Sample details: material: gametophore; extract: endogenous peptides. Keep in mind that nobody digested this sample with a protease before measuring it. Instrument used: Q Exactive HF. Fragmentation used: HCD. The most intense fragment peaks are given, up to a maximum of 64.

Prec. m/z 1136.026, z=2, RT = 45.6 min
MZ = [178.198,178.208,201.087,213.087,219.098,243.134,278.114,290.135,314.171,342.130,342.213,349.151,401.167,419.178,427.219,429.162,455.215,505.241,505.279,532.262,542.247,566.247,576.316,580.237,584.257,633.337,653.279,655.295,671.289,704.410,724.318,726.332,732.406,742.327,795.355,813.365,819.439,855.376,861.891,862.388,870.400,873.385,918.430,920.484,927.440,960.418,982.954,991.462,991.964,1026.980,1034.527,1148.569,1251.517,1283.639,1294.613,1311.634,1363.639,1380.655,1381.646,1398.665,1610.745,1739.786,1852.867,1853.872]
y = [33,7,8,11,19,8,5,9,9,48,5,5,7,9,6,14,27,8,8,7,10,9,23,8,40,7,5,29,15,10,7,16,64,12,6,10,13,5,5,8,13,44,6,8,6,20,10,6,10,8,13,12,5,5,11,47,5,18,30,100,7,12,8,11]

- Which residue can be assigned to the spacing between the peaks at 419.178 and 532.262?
  The difference is 113.084, which corresponds to leucine or isoleucine (L/I), residue mass 113.084.

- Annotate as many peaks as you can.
    219.098 y2+
  290.135 y3+
  419.178 y4+
  532.262 y5+
  873.385 y8+
  960.418 y9+
  342.213 b3+
  505.279 b4+
  576.316 b5+
  633.337 b6+
  732.406 b7+
  819.439 b8+
  920.484 b9+
  1034.527 b10+
  1148.569 b11+
  1311.634 b12+
  1398.665 b13+
  1610.745 b15+
  1739.786 b16+
  870.400 b16++
  1852.867 b17+
  991.462 b18++
  1026.980 b19++
  201.087 y2-H2O+
  401.167 y4-H2O+
  855.376 y8-H2O+
  1294.613 b12-NH3+
  1380.655 b13-H2O+
  1381.646 b13-NH3+
  861.891 b16-NH3++
  918.430 b17-NH3++
  982.954 b18-NH3++
  704.410 a7+
  1283.639 a12+
  213.087 internal PD
  243.134 internal EL
  278.114 internal NY
  314.171 internal LEA
  342.130 internal PDE
  349.151 internal NYA
  429.162 internal SPDE
  455.215 internal PDEL
  584.257 internal PDELE
  655.295 internal PDELEA
  862.388 b16-NH3++ isotope
  991.964 b18++ isotope
  1853.872 b17+ isotope

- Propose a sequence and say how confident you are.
  KVNYAGVSTNNYSPDELEAAE
Confidence in the match: confident
Not ruled out: none found

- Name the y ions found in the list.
  y2, y3, y4, y5, y8 and y9.

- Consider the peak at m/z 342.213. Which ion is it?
  It is b3+ at m/z 342.213: the first 3 residues (KVN), charge 1+.